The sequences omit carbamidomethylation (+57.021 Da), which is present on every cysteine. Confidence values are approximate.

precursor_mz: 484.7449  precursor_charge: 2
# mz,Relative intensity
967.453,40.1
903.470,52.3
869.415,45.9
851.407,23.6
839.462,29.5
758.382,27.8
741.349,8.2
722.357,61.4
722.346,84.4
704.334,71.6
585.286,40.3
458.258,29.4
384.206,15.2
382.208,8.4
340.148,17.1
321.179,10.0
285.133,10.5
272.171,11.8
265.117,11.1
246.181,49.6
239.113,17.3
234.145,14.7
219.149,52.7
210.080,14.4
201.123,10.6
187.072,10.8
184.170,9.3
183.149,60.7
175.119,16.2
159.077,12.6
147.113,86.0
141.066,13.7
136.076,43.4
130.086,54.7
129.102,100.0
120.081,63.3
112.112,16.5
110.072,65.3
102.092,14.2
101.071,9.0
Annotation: {"y1 +K": 147.113, "y2 +S": 234.145, "y3 +S": 321.179, "y5 +TY": 585.286, "y6 +H": 722.346, "y7 +F": 869.415, "b3 +VFH": 384.206, "y1-H2O": 129.102, "y1-NH3": 130.086, "y6-H2O": 704.334, "y7-H2O": 851.407, "a2": 219.149, "int HT": 239.113, "int TY": 265.117, "int FH": 285.133, "H immonium": 110.072, "F immonium": 120.081, "Y immonium": 136.076}
Potential peptides:
1) VFHTYSSK 0.99
PTMs: none; Molecular formula: C45H65N11O13; Calculated mass: 967.4763 Da; Precursor error: -1.1 ppm; Share of listed intensity explained: 61%; Bonds covered: 6 of 7; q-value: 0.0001; Taxon: Danio rerio; Precursor neutral mass: 967.475 Da; Order not shown by the fragments: T4-Y5

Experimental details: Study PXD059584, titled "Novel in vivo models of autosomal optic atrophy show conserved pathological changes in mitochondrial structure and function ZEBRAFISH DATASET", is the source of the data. Species of origin: Danio rerio. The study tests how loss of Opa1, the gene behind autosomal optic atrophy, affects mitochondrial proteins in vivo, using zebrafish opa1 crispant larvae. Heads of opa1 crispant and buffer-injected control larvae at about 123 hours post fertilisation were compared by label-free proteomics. Experimental condition: material: larval heads. Digest: trypsin. Analysis was carried out on Q Exactive. Processing: isotope clusters collapsed and converted to charge 1; other peaks left as measured.